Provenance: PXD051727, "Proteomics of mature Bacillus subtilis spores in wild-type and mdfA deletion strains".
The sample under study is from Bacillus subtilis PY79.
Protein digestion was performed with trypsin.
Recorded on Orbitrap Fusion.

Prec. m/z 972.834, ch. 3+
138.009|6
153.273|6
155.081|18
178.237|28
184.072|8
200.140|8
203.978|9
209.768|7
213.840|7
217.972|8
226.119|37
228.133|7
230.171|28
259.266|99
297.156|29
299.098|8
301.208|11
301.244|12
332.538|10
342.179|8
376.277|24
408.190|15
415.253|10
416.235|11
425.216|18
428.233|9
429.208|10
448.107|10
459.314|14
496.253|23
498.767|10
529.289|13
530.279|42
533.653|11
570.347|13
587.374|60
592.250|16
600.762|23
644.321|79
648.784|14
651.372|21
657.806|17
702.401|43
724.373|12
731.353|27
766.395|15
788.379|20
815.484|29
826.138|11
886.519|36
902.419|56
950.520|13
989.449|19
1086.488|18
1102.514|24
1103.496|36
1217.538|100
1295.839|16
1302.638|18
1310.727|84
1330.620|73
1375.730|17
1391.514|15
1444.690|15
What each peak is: 376.277 = y1 +K(+229.16), 651.372 = y3 +QM(+15.99), 766.395 = y4 +D, 950.520 = y6 +AI, 301.208 = b1 +(+229.16)-A, 416.235 = b2 +N(+0.98), 530.279 = b3 +N, 644.321 = b4 +N, 731.353 = b5 +S, 788.379 = b6 +G, 902.419 = b7 +N, 989.449 = b8 +S, 1103.496 = b9 +N, 1217.538 = b10 +N, 1330.620 = b11 +L, 459.314 = y2-64, 587.374 = y3-64, 702.401 = y4-64, 815.484 = y5-64, 886.519 = y6-64, 1310.727 = y11-64, 226.119 = int(PGA), 297.156 = int(PGAA), 342.179 = int(NNL), 425.216 = int(PGAAQ), 429.208 = int(SNNL), 496.253 = int(PGAAQA), 230.171 = cleaved tag
Suggested sequence: (+229.16)-AN(+0.98)NNSGNSNNLLVPGAAQAIDQM(+15.99)K(+229.16)
Match probability: 50%
Runners-up: (+229.16)-ANN(+0.98)NSGNSNNLLVPGAAQAIDQM(+15.99)K(+229.16) 35%; (+229.16)-ANNN(+0.98)SGNSNNLLVPGAAQAIDQM(+15.99)K(+229.16) 10%
Too few site-determining ions to place the modification firmly.
Source protein: Small, acid-soluble spore protein A (sspA, P04831) | Species: Bacillus subtilis | Neutral mass: 2915.480 Da